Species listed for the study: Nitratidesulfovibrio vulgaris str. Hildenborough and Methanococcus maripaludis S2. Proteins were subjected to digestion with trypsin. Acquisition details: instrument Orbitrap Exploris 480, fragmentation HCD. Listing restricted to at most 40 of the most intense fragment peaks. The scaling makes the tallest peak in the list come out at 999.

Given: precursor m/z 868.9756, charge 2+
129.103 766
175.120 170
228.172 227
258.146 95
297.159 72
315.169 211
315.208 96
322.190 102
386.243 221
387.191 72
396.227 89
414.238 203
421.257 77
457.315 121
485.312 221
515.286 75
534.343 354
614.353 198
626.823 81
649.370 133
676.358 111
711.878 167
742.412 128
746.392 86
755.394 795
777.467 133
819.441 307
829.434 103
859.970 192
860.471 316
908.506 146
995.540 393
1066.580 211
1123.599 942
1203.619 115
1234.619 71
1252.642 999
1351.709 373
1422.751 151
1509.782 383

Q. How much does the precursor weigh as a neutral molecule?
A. By the relation M = (m/z − 1.00728) × 2, M is 1735.937 Da.

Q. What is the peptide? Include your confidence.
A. VKSAVEGASMKDLVFR (confident, 99%)

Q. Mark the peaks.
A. y1 = 175.120, y2 = 322.190, y3 = 421.257, y4 = 534.343, y5 = 649.370, y6 = 777.467, y7 = 908.506, y8 = 995.540, y9 = 1066.580, y10 = 1123.599, y11 = 1252.642, y11^2+ = 626.823, y12 = 1351.709, y12^2+ = 676.358, y13 = 1422.751, y13^2+ = 711.878, y14 = 1509.782, y14^2+ = 755.394, y15^2+ = 819.441, b2 = 228.172, b3 = 315.208, b4 = 386.243, b5 = 485.312, b6 = 614.353, b8 = 742.412, b12 = 1203.619, y11-H2O = 1234.619, y14-H2O^2+ = 746.392, a5 = 457.315, parent-H2O^2+ = 859.970, parent-NH3^2+ = 860.471, int. SAV = 258.146, int. SAVE = 387.191

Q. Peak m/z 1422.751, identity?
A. The signal at m/z 1422.751 is annotated y13: the last 13 residues (AVEGASMKDLVFR), charge 1+.